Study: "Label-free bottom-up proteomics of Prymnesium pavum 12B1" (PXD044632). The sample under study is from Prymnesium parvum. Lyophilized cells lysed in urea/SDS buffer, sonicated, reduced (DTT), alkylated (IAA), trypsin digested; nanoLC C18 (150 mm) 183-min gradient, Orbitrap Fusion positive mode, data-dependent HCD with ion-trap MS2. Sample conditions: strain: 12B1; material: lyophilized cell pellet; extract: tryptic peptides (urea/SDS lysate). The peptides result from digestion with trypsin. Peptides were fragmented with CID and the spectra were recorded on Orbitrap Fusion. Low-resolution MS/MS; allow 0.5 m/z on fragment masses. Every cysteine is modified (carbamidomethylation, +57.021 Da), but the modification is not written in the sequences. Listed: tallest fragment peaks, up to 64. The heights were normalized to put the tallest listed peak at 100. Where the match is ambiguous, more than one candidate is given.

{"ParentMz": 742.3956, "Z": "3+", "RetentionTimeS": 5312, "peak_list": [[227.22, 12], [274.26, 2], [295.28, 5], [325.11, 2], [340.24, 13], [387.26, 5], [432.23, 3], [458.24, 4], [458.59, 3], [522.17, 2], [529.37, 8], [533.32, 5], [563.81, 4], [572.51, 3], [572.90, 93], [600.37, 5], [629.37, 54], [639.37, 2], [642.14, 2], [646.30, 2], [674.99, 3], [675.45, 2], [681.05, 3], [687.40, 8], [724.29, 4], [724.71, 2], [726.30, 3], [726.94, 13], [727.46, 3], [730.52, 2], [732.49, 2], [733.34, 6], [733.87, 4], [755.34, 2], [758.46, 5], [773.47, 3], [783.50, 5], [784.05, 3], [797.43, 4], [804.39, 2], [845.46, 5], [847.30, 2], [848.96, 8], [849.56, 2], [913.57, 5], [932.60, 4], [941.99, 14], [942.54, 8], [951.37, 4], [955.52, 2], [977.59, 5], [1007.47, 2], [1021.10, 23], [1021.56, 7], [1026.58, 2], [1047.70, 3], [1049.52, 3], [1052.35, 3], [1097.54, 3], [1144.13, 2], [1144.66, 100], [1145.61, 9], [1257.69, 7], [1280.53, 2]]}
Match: ALSAGEMLPAVDKPLSISPNSK, secure
Mods: none; Monoisotopic mass: 2224.1773 Da; Mass error: -5.5 ppm; Share of listed intensity explained: 18%; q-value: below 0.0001; Protein match: Uncharacterized protein (AB1Y20_013583, A0AB34IFI7); Location: 5657-5678; Residues whose order the peaks leave open: A1-L2, G5-E6, P9-K13, S16-K22
Fragment matches: b6 at 529.37, y14^2 at 726.94, y7 at 732.49, b8 at 773.47, y15^2 at 783.50, y8 at 845.46, y16^2 at 848.96, y18^2 at 941.99, y9 at 942.54, y19^2 at 977.59, y20^2 at 1021.10